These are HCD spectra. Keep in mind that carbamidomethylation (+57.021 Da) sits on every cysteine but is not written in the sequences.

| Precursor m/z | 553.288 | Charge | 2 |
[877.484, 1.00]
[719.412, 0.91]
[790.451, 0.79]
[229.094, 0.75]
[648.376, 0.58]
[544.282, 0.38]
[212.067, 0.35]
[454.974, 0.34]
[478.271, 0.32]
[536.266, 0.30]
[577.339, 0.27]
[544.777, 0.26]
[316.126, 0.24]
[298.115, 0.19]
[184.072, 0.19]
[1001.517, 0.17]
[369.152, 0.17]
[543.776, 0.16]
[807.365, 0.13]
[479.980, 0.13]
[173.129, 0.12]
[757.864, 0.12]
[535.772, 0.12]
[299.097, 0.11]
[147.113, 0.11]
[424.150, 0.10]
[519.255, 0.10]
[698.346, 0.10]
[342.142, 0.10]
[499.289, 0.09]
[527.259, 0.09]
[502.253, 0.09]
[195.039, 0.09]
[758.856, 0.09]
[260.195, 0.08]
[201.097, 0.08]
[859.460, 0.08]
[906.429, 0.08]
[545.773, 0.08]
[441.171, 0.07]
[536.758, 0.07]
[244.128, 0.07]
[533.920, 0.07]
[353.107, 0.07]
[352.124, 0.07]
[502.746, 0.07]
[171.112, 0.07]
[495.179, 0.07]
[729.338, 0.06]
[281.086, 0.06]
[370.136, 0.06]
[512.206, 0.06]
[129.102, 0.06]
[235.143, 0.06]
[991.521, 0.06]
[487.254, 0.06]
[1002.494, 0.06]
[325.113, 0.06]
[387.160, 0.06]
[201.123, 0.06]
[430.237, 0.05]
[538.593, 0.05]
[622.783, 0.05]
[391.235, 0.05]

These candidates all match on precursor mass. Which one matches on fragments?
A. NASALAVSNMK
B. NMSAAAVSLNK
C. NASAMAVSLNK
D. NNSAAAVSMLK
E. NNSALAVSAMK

Select D (NNSAAAVSMLK). Ion matches (b and y): 2 for A, 2 for B, 2 for C, 13 for D and 8 for E.

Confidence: 99%
Marked peaks: y1-H2O = 129.102, y1 = 147.113, internal AV = 171.112, a2 = 201.097, b2-NH3 = 212.067, b2 = 229.094, y2 = 260.195, b3-H2O = 298.115, b3-NH3 = 299.097, b3 = 316.126, b4-H2O = 369.152, b4-NH3 = 370.136, b4 = 387.160, y3 = 391.235, y9-H2O²⁺ = 430.237, b5-NH3 = 441.171, y4 = 478.271, b6-NH3 = 512.206, precursor-H2O²⁺ = 544.282, precursor-NH3²⁺ = 544.777, y5 = 577.339, y6 = 648.376, y7 = 719.412, y8 = 790.451, y9 = 877.484, y10 = 991.521